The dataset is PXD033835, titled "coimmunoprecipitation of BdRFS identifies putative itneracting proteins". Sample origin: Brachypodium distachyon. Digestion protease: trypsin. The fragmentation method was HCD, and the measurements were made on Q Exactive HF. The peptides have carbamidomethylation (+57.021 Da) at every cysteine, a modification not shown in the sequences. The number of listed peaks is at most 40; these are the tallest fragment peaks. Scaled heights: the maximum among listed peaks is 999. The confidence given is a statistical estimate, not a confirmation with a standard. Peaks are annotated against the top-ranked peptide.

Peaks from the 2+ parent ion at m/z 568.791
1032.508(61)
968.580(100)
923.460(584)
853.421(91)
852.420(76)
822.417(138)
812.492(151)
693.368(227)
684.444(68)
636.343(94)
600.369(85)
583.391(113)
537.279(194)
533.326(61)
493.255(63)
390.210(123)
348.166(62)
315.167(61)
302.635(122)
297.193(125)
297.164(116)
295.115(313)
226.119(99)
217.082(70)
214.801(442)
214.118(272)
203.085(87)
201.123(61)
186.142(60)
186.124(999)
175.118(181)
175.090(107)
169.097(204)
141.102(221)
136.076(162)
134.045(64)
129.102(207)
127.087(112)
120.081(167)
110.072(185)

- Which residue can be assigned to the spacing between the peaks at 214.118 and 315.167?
  It works out to 101.049, which fits threonine (T) (residue mass 101.048).

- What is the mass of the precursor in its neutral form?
  Neutral mass = 2 × (m/z − 1.00728) = 1135.567 Da.

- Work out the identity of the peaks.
  120.081 → Imm-F
175.118 → y1
186.124 → a2
201.123 → internal VT
214.118 → b2
217.082 → internal ES
315.167 → b3
493.255 → y4
693.368 → y6
822.417 → y7
923.460 → y8

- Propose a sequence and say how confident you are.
  NVTESLNFGR (prob. 0.99)

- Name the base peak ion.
  It is a2 at m/z 186.124: the first 2 residues (NV), charge 1+, minus CO.

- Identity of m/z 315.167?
  The peak at m/z 315.167 is assigned to b3, which represents the first 3 residues (NVT), charge 1+.

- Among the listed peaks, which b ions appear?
  b2 and b3.